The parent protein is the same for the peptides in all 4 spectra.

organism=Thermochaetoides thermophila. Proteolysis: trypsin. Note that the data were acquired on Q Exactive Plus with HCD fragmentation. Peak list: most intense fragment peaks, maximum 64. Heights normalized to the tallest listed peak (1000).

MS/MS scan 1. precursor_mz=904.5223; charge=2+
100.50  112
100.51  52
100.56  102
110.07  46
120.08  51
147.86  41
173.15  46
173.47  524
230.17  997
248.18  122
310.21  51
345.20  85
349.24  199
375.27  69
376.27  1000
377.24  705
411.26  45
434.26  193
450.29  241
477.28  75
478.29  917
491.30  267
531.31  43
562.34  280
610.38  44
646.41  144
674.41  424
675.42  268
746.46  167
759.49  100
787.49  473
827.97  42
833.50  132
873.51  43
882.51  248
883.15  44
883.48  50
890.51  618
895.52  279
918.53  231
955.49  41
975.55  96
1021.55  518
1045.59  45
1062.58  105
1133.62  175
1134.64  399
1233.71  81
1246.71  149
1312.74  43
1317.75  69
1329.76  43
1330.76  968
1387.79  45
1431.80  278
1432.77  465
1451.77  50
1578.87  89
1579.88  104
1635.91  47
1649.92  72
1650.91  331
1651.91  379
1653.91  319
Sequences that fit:
1. [TMT6plex]-FTPVLMGSALADK[TMT6plex] (confidence 0.99)
Fragment ions: 120.08: imm. F | 230.17: cleaved tag | 310.21: int. PVL | 349.24: a1 | 376.27: y1 | 377.24: b1 | 411.26: int. TPVL | 450.29: a2 | 478.29: b2 | 491.30: y2 | 562.34: y3 | 646.41: a4 | 674.41: b4 | 675.42: y4 | 746.46: y5 | 759.49: a5 | 787.49: b5 | 833.50: y6 | 890.51: y7 | 895.52: prec-H2O++ | 918.53: b6 | 975.55: b7 | 1021.55: y8 | 1062.58: b8 | 1133.62: b9 | 1134.64: y9 | 1233.71: y10 | 1246.71: b10 | 1312.74: y11-H2O | 1317.75: b11 | 1330.76: y11 | 1431.80: y12 | 1432.77: b12

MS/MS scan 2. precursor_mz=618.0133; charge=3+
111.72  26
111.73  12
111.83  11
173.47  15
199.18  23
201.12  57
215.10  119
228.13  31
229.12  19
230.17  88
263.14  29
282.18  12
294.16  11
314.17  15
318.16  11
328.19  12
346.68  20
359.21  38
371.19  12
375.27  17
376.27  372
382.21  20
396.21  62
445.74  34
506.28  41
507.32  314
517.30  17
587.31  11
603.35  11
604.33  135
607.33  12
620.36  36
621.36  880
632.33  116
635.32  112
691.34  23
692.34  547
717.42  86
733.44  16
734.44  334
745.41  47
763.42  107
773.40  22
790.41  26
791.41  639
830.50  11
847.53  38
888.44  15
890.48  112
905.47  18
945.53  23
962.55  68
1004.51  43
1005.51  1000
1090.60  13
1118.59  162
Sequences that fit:
1. [TMT6plex]-EFEGVVDIINMK[TMT6plex] (confidence 0.99)
Fragment ions: 201.12: int. DI-CO | 215.10: int. VD | 228.13: int. IN | 229.12: int. DI | 230.17: cleaved tag | 314.17: int. VVD | 328.19: int. VDI | 359.21: b1 | 371.19: int. GVVD | 376.27: y1 | 506.28: b2 | 507.32: y2 | 603.35: y3-H2O | 604.33: y3-NH3 | 607.33: a3 | 621.36: y3 | 635.32: b3 | 692.34: b4 | 717.42: y4-NH3 | 734.44: y4 | 763.42: a5 | 773.40: b5-H2O | 791.41: b5 | 830.50: y5-NH3 | 847.53: y5 | 890.48: b6 | 945.53: y6-NH3 | 962.55: y6 | 1005.51: b7 | 1090.60: a8 | 1118.59: b8

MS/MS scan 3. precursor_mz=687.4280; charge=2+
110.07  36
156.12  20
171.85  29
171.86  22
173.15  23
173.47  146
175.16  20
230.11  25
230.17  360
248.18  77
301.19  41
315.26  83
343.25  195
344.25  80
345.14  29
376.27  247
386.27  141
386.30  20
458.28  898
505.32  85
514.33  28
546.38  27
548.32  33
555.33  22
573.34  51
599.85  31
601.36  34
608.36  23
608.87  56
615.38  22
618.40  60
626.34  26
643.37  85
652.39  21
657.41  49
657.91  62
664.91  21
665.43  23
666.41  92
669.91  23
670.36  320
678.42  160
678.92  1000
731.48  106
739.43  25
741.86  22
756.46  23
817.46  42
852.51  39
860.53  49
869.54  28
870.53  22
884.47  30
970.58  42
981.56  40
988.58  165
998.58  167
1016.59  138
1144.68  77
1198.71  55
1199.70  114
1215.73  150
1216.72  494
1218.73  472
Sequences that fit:
1. [TMT6plex]-RQELIEK[TMT6plex] (confidence 0.99)
Fragment ions: 230.17: cleaved tag | 376.27: y1 | 386.27: b1 | 505.32: y2 | 514.33: b2 | 615.38: a3 | 618.40: y3 | 626.34: b3-NH3 | 643.37: b3 | 678.42: prec-H2O++ | 678.92: prec-NH3++ | 731.48: y4 | 739.43: b4-NH3 | 756.46: b4 | 852.51: b5-NH3 | 860.53: y5 | 869.54: b5 | 970.58: y6-H2O | 981.56: b6-NH3 | 988.58: y6 | 998.58: b6

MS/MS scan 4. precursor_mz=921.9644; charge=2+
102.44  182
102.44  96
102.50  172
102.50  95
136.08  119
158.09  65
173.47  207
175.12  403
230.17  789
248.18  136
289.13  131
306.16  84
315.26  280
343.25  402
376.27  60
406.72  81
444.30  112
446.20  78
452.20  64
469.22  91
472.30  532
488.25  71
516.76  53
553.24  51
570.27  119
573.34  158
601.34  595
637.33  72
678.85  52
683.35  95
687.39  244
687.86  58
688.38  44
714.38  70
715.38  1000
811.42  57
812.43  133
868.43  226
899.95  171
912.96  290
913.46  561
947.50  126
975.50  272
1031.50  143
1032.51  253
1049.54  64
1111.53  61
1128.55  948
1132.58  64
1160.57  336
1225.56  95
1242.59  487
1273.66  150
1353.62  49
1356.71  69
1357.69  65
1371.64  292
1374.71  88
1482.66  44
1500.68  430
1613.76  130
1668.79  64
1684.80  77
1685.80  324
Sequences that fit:
1. [TMT6plex]-LEENPYGQLTYMR (confidence 0.99)
Fragment ions: 136.08: imm. Y | 158.09: y1-NH3 | 175.12: y1 | 230.17: cleaved tag | 289.13: y2-NH3 | 306.16: y2 | 315.26: a1 | 343.25: b1 | 444.30: a2 | 446.20: int. PYGQ | 452.20: y3-NH3 | 469.22: y3 | 472.30: b2 | 553.24: y4-NH3 | 570.27: y4 | 573.34: a3 | 601.34: b3 | 683.35: y5 | 687.39: a4 | 715.38: b4 | 811.42: y6 | 812.43: b5 | 868.43: y7 | 912.96: prec-H2O++ | 913.46: prec-NH3++ | 947.50: a6 | 975.50: b6 | 1031.50: y8 | 1032.51: b7 | 1128.55: y9 | 1132.58: a8 | 1160.57: b8 | 1225.56: y10-NH3 | 1242.59: y10 | 1273.66: b9 | 1353.62: y11-H2O | 1356.71: b10-H2O | 1371.64: y11 | 1374.71: b10 | 1482.66: y12-H2O | 1500.68: y12

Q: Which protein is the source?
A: Elongation factor G, mitochondrial (MEF1, G0SBX5, Chaetomium thermophilum).

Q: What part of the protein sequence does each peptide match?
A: EFEGVVDIINMK (765-776), RQELIEK (806-812), FTPVLMGSALADK (848-860), LEENPYGQLTYMR (910-922).

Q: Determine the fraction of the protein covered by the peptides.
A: The protein has 1292 residues and they cover 45 of them (3%).